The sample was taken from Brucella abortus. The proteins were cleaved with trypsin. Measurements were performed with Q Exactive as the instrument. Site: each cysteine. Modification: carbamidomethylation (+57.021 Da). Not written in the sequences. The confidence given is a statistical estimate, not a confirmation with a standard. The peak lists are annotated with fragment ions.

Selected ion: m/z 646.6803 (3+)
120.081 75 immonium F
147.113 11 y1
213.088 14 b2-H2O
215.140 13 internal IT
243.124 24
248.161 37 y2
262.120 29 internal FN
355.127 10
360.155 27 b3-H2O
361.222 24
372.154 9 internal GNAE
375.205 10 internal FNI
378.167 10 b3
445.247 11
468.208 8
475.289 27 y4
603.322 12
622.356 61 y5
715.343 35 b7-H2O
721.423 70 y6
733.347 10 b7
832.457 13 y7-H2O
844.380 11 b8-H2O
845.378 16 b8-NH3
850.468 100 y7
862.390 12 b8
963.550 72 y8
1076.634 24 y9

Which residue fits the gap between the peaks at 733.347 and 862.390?
Gap: 129.043 | Match: glutamate (E) | Residue mass: 129.043

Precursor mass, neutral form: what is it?
The m/z less the proton mass (1.00728), all multiplied by 3, is 1937.019 Da.

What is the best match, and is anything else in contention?
1. ETFLGNAEILEVFNITK, probability 99%

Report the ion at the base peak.
The ion y7 gives the peak at m/z 850.468; it corresponds to the last 7 residues (EVFNITK), charge 1+.

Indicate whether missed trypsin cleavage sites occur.
There are none.